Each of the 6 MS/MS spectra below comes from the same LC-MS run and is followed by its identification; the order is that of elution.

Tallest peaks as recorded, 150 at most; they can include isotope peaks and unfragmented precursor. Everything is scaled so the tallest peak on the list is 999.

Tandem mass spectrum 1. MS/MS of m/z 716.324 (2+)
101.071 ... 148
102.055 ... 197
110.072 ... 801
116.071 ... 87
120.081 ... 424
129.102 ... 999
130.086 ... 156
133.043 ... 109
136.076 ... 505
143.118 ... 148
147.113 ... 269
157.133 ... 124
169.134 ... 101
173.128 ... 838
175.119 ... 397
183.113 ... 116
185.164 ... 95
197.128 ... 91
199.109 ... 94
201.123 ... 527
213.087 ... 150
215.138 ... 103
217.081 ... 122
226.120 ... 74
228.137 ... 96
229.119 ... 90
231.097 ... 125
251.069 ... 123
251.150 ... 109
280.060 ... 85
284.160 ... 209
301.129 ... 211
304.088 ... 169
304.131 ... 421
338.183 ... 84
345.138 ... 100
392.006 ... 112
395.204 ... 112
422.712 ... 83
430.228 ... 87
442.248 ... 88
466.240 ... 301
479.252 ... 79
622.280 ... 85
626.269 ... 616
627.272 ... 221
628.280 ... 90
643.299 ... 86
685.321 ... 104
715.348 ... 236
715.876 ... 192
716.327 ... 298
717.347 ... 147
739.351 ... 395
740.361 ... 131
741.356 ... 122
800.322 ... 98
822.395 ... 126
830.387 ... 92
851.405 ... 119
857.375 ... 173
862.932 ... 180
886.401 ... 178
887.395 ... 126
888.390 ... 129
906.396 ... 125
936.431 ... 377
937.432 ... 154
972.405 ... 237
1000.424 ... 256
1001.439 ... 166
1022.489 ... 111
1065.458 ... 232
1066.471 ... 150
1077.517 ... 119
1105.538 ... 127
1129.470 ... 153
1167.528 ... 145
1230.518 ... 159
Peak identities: y_1 (175.12) | y_2 (338.18) | y_3 (395.20) | y_4 (466.24) | y_5 (626.27) | y_6 (739.35) | y_7 (886.40) | y_8 (1000.42) | y_9 (1129.47) | y_10 (1230.52) | b_2 (201.12) | y_7-CH4SO (822.40) | y_8-CH4SO (936.43) | b_2-H2O (183.11) | b_3-H2O (284.16) | a_2 (173.13) | internal TEN (345.14) | E immonium (102.06) | C(cam) immonium (133.04) | Y immonium (136.08) | y_5+i (627.27) | y_5+2i (628.28) | y_8-CH4SO+i (937.43)
Call: SLTENM[+15.9949]IC[+57.0215]AGYR at M+1
Conf.: confident

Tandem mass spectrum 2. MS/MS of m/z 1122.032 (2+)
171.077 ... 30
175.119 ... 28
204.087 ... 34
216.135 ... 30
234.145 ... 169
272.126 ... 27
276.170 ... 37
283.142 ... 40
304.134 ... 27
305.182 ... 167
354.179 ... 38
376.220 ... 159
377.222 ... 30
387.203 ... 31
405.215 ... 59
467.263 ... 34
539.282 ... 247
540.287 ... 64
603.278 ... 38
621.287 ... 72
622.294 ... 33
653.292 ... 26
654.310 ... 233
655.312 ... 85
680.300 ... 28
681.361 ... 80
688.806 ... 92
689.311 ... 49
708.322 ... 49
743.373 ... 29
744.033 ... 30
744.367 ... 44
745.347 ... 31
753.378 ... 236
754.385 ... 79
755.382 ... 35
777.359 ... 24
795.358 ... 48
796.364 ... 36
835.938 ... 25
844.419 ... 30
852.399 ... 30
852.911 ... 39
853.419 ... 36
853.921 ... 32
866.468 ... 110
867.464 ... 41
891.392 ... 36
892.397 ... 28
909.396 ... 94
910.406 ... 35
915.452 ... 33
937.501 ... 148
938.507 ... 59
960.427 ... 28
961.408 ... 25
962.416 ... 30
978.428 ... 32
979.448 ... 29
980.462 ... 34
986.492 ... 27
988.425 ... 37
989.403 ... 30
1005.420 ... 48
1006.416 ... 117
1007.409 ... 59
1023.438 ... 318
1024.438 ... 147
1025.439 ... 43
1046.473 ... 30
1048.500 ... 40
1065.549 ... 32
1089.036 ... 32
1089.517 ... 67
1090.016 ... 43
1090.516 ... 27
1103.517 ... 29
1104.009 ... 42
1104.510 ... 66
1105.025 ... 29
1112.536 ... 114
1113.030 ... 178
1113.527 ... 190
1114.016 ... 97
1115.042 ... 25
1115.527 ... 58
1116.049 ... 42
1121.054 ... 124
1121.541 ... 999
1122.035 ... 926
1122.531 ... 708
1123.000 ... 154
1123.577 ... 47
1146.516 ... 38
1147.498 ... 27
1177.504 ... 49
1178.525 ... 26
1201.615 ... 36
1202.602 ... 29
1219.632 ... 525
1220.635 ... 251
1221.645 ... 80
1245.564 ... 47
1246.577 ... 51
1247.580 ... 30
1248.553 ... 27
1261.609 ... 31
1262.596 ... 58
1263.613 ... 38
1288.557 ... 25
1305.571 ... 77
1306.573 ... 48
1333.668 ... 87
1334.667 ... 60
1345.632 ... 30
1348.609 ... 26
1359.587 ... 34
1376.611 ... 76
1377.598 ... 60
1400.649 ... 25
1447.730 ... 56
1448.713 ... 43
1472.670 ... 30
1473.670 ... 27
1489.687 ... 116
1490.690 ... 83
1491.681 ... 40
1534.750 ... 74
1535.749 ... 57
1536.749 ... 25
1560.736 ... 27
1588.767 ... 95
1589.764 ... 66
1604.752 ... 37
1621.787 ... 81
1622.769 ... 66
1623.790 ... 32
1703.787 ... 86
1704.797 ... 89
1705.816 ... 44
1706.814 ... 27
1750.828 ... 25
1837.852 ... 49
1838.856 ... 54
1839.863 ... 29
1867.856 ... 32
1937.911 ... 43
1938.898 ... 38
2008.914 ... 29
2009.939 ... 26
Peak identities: y_2 (234.15) | y_3 (305.18) | y_4 (376.22) | y_5 (539.28) | y_6 (654.31) | y_7 (753.38) | y_8 (866.47) | y_9 (937.50) | y_10 (1065.55) | y_12 (1219.63) | y_13 (1333.67) | y_14 (1447.73) | y_15 (1534.75) | y_16 (1621.79) | y_17 (1750.83) | y_18 (1837.85) | b_2 (276.17) | b_3 (405.22) | b_5 (621.29) | b_6 (708.32) | b_7 (795.36) | b_8 (909.40) | b_9 (1023.44) | b_11 (1177.50) | b_12 (1305.57) | b_12^2 (653.29) | b_13 (1376.61) | b_13^2 (688.81) | b_14 (1489.69) | b_14^2 (745.35) | b_15 (1588.77) | b_16 (1703.79) | b_16^2 (852.40) | b_18 (1937.91) | b_19 (2008.91) | y_2-H2O (216.14) | y_12-H2O (1201.62) | y_12-NH3 (1202.60) | y_16-NH3 (1604.75) | b_3-H2O (387.20) | b_5-H2O (603.28) | b_8-H2O (891.39) | b_9-H2O (1005.42) | b_9-NH3 (1006.42) | b_12-NH3 (1288.56) | b_13-NH3 (1359.59) | b_13-NH3^2 (680.30) | b_14-NH3 (1472.67) | a_13 (1348.61) | precursor-H2O^2 (1112.54) | precursor-NH3^2 (1113.03) | precursor^2 (1121.54) | internal PGQ (283.14) | internal PGQA (354.18) | internal PGQAI (467.26) | y_4+i (377.22) | y_5+i (540.29) | b_5+i (622.29) | y_6+i (655.31) | b_13^2+i (689.31) | y_7+i (754.39) | y_7+2i (755.38) | b_7+i (796.36) | y_8+i (867.46) | b_8-H2O+i (892.40) | b_8+i (910.41) | y_9+i (938.51) | b_9+i (1024.44) | b_9+2i (1025.44) | precursor-NH3^2+i (1113.53) | precursor^2+i (1122.04) | precursor^2+2i (1122.53) | y_12+i (1220.64) | y_12+2i (1221.65) | b_12+i (1306.57) | y_13+i (1334.67) | b_14-NH3+i (1473.67) | b_14+i (1490.69) | y_15+i (1535.75) | y_15+2i (1536.75) | b_15+i (1589.76) | b_16+i (1704.80) | y_18+i (1838.86) | y_18+2i (1839.86) | b_18+i (1938.90)
Call: KFESESSNNPGQAIVDYAASK at M+1
Conf.: confident

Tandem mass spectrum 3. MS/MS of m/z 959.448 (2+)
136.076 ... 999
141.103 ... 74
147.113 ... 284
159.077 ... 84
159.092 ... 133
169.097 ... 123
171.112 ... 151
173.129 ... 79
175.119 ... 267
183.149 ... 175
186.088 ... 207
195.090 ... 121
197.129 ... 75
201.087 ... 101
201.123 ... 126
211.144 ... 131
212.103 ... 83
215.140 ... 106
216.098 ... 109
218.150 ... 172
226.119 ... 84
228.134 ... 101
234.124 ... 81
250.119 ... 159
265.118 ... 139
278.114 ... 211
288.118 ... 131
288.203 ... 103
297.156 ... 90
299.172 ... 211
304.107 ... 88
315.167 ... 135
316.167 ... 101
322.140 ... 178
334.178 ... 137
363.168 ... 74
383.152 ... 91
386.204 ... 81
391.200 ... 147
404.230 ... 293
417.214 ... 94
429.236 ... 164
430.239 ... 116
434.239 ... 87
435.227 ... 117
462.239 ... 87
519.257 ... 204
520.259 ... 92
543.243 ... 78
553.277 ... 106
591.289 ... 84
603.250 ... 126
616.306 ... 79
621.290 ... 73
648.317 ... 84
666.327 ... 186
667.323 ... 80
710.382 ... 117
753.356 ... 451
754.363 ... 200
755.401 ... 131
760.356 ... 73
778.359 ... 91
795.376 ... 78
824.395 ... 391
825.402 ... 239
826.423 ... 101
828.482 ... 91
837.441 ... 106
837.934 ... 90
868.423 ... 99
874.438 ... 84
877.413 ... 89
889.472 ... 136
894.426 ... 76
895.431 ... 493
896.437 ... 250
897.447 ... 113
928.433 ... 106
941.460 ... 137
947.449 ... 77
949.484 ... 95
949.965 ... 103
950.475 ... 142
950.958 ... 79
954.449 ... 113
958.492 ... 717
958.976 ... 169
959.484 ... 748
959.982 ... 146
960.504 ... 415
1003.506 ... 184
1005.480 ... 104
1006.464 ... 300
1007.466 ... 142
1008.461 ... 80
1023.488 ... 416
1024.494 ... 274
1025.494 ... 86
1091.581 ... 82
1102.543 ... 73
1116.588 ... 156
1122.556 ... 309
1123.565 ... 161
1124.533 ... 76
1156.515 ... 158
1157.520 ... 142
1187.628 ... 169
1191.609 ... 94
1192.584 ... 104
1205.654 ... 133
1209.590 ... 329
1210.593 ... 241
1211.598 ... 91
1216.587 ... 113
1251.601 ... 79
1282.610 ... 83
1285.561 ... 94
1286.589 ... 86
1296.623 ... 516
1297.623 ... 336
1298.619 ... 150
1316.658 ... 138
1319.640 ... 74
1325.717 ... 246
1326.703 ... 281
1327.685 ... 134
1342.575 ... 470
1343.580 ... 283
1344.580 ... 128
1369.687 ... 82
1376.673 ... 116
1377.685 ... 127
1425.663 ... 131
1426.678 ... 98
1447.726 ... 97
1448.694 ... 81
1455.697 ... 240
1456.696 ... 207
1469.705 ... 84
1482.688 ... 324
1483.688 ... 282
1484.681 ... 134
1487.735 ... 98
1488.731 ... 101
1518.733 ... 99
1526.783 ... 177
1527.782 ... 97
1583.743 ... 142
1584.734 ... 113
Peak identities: y_1 (175.12) | y_6 (710.38) | y_8 (954.45) | y_10 (1156.52) | y_11 (1285.56) | y_12 (1342.58) | b_2 (201.12) | b_3 (315.17) | b_4 (462.24) | b_3-H2O (297.16) | a_2 (173.13) | a_4 (434.24) | y_10+i (1157.52) | y_12+i (1343.58) | y_12+2i (1344.58)
Call: VTNFLGESDEDTFSVTR at M+1
Conf.: probable

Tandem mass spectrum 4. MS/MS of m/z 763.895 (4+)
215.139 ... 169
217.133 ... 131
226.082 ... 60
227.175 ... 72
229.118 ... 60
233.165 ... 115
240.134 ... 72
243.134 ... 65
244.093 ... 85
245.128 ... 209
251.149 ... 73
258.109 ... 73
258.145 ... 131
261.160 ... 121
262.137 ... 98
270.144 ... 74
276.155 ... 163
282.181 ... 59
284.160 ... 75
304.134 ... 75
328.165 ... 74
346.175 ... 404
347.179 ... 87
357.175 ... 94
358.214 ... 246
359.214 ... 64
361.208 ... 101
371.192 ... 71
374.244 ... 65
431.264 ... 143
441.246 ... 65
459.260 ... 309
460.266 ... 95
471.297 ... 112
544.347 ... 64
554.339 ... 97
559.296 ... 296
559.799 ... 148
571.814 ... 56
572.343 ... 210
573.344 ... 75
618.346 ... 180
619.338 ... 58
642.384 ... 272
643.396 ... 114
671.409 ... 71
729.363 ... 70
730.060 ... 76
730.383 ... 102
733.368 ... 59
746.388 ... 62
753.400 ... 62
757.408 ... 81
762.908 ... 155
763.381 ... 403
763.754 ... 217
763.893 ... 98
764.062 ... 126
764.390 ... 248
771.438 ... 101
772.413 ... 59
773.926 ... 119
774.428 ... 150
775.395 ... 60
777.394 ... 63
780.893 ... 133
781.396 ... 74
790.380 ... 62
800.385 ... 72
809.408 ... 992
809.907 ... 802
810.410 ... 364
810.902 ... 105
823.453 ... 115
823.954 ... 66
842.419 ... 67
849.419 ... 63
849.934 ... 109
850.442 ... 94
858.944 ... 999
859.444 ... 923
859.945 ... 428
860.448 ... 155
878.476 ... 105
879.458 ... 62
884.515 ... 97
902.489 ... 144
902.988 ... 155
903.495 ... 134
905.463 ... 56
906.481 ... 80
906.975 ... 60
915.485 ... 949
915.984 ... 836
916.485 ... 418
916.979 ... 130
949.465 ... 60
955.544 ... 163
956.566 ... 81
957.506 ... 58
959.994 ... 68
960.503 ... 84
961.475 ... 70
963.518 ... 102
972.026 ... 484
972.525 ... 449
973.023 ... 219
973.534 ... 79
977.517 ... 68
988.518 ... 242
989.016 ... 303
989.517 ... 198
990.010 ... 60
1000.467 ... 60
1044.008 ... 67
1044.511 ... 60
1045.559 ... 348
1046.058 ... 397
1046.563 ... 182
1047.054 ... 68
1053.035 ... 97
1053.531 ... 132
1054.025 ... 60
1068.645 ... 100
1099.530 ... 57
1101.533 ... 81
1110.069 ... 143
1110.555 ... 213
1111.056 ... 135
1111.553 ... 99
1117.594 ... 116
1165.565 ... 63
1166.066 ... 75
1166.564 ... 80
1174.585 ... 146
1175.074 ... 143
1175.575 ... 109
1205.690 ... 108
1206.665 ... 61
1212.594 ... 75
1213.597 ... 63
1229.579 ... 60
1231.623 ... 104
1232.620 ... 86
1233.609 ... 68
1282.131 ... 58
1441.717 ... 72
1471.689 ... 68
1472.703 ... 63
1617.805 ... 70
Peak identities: y_2 (262.14) | y_3 (361.21) | y_6 (642.38) | y_7 (771.44) | y_8 (884.52) | y_9 (955.54) | y_10 (1068.65) | y_11 (1205.69) | y_14^2 (773.93) | y_15^2 (823.45) | y_17^2 (902.49) | y_18^2 (959.99) | y_19^2 (988.52) | y_20^2 (1053.04) | y_21^2 (1110.07) | y_22^2 (1174.59) | b_17^2 (849.42) | y_7-H2O (753.40) | y_21-NH3^2 (1101.53) | y_22-H2O^2 (1165.57) | b_3-H2O (270.14) | b_4-H2O (357.18) | b_12-NH3 (1229.58) | y_14^2+i (774.43) | y_15^2+i (823.95) | y_17^2+i (902.99) | y_17^2+2i (903.50) | y_18^2+i (960.50) | y_19^2+i (989.02) | y_19^2+2i (989.52) | y_19^2+3i (990.01) | y_20^2+i (1053.53) | y_20^2+2i (1054.03) | y_22-H2O^2+i (1166.07) | y_22-H2O^2+2i (1166.56)
Call: VSTSLTLENEGDSAVGHFHLAIEPALVDK at M+3
Conf.: probable

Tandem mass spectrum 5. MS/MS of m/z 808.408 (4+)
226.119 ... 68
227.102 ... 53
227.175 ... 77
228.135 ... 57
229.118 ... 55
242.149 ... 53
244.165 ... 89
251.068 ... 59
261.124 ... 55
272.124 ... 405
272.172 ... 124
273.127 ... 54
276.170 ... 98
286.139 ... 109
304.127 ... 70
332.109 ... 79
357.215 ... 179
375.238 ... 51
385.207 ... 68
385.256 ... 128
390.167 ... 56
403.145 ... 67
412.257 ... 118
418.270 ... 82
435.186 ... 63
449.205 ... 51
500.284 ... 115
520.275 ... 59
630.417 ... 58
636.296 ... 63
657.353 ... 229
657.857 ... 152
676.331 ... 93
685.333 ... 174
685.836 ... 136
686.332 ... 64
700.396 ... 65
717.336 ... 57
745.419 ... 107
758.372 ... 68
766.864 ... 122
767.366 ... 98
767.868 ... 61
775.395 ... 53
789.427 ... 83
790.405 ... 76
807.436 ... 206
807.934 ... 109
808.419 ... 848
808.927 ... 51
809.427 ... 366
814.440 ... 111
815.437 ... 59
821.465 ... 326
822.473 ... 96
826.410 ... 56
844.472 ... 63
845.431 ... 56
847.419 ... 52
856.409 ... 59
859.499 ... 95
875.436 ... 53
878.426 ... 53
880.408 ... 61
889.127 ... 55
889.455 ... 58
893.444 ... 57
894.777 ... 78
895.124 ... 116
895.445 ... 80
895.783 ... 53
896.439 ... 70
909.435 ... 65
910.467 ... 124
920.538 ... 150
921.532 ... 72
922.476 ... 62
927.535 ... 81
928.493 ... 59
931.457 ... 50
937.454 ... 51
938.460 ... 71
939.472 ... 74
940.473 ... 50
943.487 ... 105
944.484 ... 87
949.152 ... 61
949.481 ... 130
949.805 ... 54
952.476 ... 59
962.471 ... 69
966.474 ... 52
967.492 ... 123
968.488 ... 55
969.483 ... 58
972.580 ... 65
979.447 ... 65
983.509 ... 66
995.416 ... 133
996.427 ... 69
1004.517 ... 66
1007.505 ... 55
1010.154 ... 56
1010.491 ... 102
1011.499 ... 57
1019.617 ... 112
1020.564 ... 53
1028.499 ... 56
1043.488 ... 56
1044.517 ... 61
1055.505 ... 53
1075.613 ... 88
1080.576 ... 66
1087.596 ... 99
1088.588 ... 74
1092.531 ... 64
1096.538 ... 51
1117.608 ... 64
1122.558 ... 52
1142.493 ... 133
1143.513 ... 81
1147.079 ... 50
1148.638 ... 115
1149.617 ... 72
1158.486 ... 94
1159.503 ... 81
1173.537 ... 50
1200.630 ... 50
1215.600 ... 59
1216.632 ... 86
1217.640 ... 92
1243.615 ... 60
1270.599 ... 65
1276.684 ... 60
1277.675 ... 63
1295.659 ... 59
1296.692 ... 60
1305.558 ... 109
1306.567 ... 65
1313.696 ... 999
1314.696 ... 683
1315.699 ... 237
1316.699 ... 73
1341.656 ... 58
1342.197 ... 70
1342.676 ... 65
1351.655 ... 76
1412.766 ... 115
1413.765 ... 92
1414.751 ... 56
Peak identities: y_4 (418.27) | y_6 (630.42) | y_8 (859.50) | y_9 (972.58) | y_10 (1087.60) | y_11 (1216.63) | y_12 (1313.70) | y_12^2 (657.35) | y_13 (1412.77) | y_15^2 (844.47) | y_22^2 (1243.62) | y_24^2 (1341.66) | y_24^3 (894.78) | y_25^3 (949.15) | b_3 (272.12) | b_4 (385.21) | b_9 (938.46) | b_16^2 (909.44) | b_18^2 (1007.51) | b_28^3 (1028.50) | y_12-H2O (1295.66) | y_12-NH3 (1296.69) | a_4 (357.22) | internal GDI (286.14) | internal FKV (375.24) | internal GDIY (449.21) | b_3+i (273.13) | y_12^2+i (657.86) | y_25^3+i (949.48) | y_11+i (1217.64) | y_12+i (1314.70) | y_12+2i (1315.70) | y_12+3i (1316.70) | y_13+i (1413.77)
Call: VGDIYPVGHTC[+57.0215]DLDFKVPEDINDLVGTLK at M+1
Conf.: confident

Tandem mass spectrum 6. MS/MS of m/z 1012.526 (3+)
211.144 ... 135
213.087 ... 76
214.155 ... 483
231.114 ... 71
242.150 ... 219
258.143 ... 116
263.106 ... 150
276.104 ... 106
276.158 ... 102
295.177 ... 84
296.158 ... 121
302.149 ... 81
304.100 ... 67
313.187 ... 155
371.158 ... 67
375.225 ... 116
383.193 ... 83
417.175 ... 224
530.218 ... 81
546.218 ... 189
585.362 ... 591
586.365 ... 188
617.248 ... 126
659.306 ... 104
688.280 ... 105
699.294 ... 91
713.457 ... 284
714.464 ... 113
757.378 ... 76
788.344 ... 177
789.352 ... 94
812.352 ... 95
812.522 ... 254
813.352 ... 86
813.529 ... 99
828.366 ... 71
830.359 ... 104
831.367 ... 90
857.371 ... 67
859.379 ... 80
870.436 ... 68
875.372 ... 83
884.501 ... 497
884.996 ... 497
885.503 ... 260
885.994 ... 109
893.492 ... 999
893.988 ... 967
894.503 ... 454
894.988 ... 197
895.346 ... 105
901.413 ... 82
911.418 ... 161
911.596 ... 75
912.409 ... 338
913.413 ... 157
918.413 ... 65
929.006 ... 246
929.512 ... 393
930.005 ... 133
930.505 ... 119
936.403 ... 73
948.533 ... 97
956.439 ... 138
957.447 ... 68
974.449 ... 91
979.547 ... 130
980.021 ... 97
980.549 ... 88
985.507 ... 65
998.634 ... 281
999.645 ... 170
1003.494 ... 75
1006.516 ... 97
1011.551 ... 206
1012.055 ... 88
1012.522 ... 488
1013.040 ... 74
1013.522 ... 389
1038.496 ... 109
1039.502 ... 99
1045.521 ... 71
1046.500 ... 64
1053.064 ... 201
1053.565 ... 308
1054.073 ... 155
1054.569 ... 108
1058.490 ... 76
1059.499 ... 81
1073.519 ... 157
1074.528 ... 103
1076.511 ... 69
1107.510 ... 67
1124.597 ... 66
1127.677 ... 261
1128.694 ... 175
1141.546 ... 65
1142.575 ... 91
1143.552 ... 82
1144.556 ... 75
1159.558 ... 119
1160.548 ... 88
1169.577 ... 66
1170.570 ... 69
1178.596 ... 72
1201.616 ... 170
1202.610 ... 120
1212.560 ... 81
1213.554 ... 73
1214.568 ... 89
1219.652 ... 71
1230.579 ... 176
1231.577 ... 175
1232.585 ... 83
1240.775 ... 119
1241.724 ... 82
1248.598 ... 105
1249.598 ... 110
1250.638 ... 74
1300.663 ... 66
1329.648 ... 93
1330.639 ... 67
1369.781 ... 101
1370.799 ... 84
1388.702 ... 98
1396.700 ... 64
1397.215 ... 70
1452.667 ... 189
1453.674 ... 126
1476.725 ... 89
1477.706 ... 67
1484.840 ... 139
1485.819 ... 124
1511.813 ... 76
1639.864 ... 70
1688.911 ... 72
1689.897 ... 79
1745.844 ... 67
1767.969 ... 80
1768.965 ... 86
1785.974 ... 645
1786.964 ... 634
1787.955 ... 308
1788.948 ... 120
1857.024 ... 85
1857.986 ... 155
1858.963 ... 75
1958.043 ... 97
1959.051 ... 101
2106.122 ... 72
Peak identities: y_2 (276.16) | y_3 (375.23) | y_5 (585.36) | y_6 (713.46) | y_7 (812.52) | y_8 (911.60) | y_9 (998.63) | y_10 (1127.68) | y_11 (1240.78) | y_12 (1369.78) | y_13 (1484.84) | y_15 (1688.91) | y_16 (1785.97) | y_16^2 (893.49) | y_17 (1857.02) | y_17^2 (929.01) | y_18 (1958.04) | y_18^2 (979.55) | y_19^2 (1053.06) | y_26^2 (1396.70) | b_2 (242.15) | b_3 (313.19) | b_8 (830.36) | b_10 (1076.51) | b_12 (1248.60) | y_2-H2O (258.14) | y_16-H2O (1767.97) | b_3-H2O (295.18) | b_3-NH3 (296.16) | b_4-NH3 (383.19) | b_7-NH3 (699.29) | b_8-H2O (812.35) | b_9-H2O (911.42) | b_9-NH3 (912.41) | b_10-H2O (1058.49) | b_10-NH3 (1059.50) | b_11-H2O (1159.56) | b_11-NH3 (1160.55) | b_12-H2O (1230.58) | a_2 (214.16) | internal PI (211.14) | internal FD (263.11) | internal PGF (302.15) | internal PGFD (417.18) | internal PGFDE (546.22) | internal PGFDEL (659.31) | y_5+i (586.37) | y_6+i (714.46) | b_8-H2O+i (813.35) | y_7+i (813.53) | b_8+i (831.37) | y_16^2+i (893.99) | b_9-NH3+i (913.41) | y_17^2+i (929.51) | y_9+i (999.65) | y_19^2+i (1053.57) | y_19^2+2i (1054.07) | y_19^2+3i (1054.57) | b_12-H2O+i (1231.58) | b_12-H2O+2i (1232.59) | b_12+i (1249.60) | y_16-H2O+i (1768.97) | y_16+i (1786.96) | y_16+2i (1787.96) | y_16+3i (1788.95) | y_18+i (1959.05)
Call: QIASSNDNVFTAPGFDELESVVKPIVEK at M+2
Conf.: confident

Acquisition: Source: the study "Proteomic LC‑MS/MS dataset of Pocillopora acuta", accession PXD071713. Sample species: Pocillopora acuta. Sample details: material: whole larvae (pool of 10); time: stage 4 settler. The proteins were cleaved with trypsin. The measurements used Q Exactive HF as the mass spectrometer and HCD for fragmentation.